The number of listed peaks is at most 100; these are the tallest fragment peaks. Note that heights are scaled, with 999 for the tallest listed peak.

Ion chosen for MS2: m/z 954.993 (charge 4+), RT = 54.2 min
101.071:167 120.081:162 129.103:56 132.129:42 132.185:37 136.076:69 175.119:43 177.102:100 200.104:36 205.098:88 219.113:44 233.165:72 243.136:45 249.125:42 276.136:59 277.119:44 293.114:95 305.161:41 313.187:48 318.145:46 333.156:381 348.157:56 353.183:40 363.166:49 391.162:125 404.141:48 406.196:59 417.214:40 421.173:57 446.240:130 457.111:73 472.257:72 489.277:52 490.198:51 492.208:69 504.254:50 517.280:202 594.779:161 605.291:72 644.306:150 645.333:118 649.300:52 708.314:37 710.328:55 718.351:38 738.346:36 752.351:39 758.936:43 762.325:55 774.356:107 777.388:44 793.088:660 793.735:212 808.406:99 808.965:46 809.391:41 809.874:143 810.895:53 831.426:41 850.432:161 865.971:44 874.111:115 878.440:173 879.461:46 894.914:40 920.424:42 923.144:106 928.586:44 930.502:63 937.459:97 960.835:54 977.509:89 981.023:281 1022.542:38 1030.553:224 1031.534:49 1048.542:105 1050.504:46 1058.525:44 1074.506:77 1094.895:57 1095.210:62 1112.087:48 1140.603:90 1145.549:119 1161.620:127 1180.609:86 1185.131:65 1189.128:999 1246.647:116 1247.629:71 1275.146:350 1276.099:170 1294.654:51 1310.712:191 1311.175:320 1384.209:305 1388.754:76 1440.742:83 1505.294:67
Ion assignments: 175.119 (y1 +R) | 649.300 (y5) | 777.388 (y6 +K) | 878.440 (y7 +T) | 977.509 (y8 +V) | 1048.542 (y9 +A) | 1161.620 (y10 +L) | 1388.754 (y12 +NI) | 758.936 (y13 2+ +K) | 865.971 (y15 2+ +DV) | 930.502 (y16 2+ +E) | 981.023 (y17 2+ +T) | 1030.553 (y18 2+ +V) | 1112.087 (y19 2+ +Y) | 1140.603 (y20 2+ +G) | 1189.128 (y21 2+ +P) | 793.088 (y21 3+) | 1246.647 (y22 2+ +D) | 831.426 (y22 3+) | 1275.146 (y23 2+ +G) | 850.432 (y23 3+) | 874.111 (y24 3+ +A) | 1384.209 (y25 2+ +F) | 923.144 (y25 3+) | 1440.742 (y26 2+ +I) | 960.835 (y26 3+) | 1505.294 (y27 2+ +E) | 205.098 (b2 +GF) | 333.156 (b3 +Q) | 446.240 (b4 +L) | 517.280 (b5 +A) | 645.333 (b6 +Q) | 808.406 (b7 +Y) | 937.459 (b8 +E) | 1031.534 (y9-NH3) | 1180.609 (y21-NH3 2+) | 920.424 (b8-NH3) | 177.102 (a2) | 305.161 (a3) | 200.104 (int(AQ)) | 219.113 (int(FA)) | 243.136 (int(EI)) | 276.136 (int(FQ)) | 293.114 (int(YE)) | 313.187 (int(QLA)) | 318.145 (int(PGY)) | 363.166 (int(AQY)) | 391.162 (int(FAGD)) | 406.196 (int(YEI)) | 417.214 (int(PGYV)) | 421.173 (int(QYE)) | 492.208 (int(AQYE)) | 101.071 (immonium Q) | 120.081 (immonium F) | 136.076 (immonium Y)
Candidates, best first:
- GFQLAQYEIFAGDPGYVTEDVKNILAVTKEDVMR: 90%
Modified residues: none
Calculated monoisotopic mass: 3815.9080 Da
Explained intensity: 68%
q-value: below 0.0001
Protein match: Peptidase M16 domain protein (Celly_2535, F0RIK8)
Position in protein: 401-434

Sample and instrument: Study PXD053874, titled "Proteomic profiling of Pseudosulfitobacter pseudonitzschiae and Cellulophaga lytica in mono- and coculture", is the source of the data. Organisms in this study: Cellulophaga lytica and Pseudosulfitobacter pseudonitzschiae. Recorded for this sample: material: cells from agar colonies; medium: RMAR agar (1.2% agar). The protein sample was treated with trypsin for digestion. Data were collected with HCD fragmentation on Orbitrap Exploris 480.